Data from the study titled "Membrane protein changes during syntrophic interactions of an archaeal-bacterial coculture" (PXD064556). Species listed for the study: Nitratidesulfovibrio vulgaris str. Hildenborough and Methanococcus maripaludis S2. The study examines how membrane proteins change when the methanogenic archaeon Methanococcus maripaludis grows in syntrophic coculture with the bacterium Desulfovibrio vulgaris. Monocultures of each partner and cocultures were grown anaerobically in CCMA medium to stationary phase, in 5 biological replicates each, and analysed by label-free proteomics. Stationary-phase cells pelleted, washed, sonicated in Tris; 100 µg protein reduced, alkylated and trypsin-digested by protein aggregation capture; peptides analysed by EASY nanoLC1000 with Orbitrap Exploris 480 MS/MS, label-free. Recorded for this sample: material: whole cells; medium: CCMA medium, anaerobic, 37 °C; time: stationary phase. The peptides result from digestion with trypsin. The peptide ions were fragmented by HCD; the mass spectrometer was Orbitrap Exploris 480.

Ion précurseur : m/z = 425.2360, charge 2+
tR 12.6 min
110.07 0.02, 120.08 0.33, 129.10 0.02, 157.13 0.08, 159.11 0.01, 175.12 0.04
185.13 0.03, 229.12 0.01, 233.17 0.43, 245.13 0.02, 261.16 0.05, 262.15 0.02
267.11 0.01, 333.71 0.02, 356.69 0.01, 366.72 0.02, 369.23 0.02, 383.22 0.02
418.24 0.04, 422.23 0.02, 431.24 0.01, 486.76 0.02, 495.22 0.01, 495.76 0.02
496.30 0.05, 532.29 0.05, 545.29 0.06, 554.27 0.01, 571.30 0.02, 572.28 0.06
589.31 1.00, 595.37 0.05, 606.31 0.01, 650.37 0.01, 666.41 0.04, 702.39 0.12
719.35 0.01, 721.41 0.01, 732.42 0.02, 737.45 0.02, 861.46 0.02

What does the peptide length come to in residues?
Residue count: 8.

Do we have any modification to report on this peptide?
No, none to report.

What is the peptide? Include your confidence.
FIGNGVSR - 0.99

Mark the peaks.
- imm(F), 120.08
- y1, 175.12
- a2, 233.17
- y2-NH3, 245.13
- b2, 261.16
- y2, 262.15
- y4, 418.24
- y5, 532.29
- b6-NH3, 571.30
- y6-NH3, 572.28
- y6, 589.31
- y7, 702.39

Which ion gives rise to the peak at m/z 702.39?
m/z 702.39, ion y7, the last 7 residues (IGNGVSR), charge 1+.